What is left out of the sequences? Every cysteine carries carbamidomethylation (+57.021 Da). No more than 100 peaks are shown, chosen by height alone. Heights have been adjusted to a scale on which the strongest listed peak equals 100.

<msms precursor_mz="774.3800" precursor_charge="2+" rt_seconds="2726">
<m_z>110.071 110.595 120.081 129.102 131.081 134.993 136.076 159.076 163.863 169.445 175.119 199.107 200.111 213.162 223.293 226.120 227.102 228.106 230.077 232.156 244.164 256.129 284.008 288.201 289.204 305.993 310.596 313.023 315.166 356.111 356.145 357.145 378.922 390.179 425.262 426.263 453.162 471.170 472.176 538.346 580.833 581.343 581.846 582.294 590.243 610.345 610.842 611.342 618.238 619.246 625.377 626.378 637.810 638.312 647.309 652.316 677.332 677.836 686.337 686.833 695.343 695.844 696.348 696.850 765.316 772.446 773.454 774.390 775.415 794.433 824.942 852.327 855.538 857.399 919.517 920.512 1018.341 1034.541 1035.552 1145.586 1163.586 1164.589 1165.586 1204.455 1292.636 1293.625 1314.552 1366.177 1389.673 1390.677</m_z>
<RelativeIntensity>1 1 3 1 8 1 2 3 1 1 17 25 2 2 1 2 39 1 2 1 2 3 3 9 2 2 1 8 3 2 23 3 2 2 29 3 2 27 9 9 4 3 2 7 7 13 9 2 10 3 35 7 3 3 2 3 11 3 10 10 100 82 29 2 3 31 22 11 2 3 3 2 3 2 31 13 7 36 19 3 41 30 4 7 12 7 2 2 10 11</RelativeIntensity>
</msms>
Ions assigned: y1 +R at 175.119, y2 +I at 288.201, y3 +H at 425.262, y4 +I at 538.346, y5 +S at 625.377, y6 +F at 772.446, y7 +F at 919.517, y8 +D at 1034.541, y9 +E at 1163.586, y9++ at 582.294, y10 +E at 1292.636, y11 +P at 1389.673, y11++ at 695.343, b2 +SA at 159.076, b3 +P at 256.129, y10-H2O++ at 637.810, y11-H2O++ at 686.337, y11-NH3++ at 686.833, a2 at 131.081, int. PE-CO at 199.107, int. PE at 227.102, int. PEE at 356.145, int. PEED at 471.170, int. PEEDF at 618.238, imm H at 110.071, imm F at 120.081, int. PE-CO iso1 at 200.111, int. PE iso1 at 228.106, y2 iso1 at 289.204, int. PEE iso1 at 357.145, y3 iso1 at 426.263, int. PEED iso1 at 472.176, int. PEEDF iso1 at 619.246, y5 iso1 at 626.378, y10-H2O++ iso1 at 638.312, y11++ iso1 at 695.844, y11++ iso2 at 696.348, y11++ iso3 at 696.850, y6 iso1 at 773.454, y8 iso1 at 1035.552, y9 iso1 at 1164.589, y9 iso2 at 1165.586, y11 iso1 at 1390.677
Rank 1: SAPEEDFFSIHIR (confidence 0.99)
Elemental formula: C70H102N18O22
Mass error: +2.5 ppm
Bonds covered: 11 of 12
Precursor neutral mass: 1546.745 Da
Order not shown by the fragments: S1-A2

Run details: Sample: Homo sapiens. The experiment used HCD for fragmentation.